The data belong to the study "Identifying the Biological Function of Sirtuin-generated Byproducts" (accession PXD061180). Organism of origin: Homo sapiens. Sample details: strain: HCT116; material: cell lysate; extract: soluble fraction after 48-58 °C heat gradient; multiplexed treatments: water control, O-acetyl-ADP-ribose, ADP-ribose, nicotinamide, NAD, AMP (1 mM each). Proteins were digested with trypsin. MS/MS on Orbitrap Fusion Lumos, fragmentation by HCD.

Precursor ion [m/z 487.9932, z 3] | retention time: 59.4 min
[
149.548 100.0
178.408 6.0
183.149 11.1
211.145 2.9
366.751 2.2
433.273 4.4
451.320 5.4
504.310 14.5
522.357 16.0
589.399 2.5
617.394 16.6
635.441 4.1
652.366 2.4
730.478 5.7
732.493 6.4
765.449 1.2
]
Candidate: (+304.21)-QALIPIAK(+304.21)
Conf.: very strong
Alternatives: none close
Modified residues: a TMTpro tag on the N-terminus and a TMTpro tag on K8 | Chemical formula: C56[13C]14H122N12[15N]4O16 | Monoisotopic mass: 1460.9576 Da | Matched intensity: 39% | Protein match: MAP7 domain-containing protein 3 (MAP7D3, Q8IWC1) | Species: Homo sapiens | Neutral mass: 1460.958 Da | Order taken from the database: none
Fragment annotation: 366.751 y_4^2+, 433.273 b_1, 451.320 y_1, 504.310 b_2, 522.357 y_2, 589.399 a_3, 617.394 b_3, 635.441 y_3, 730.478 b_4, 732.493 y_4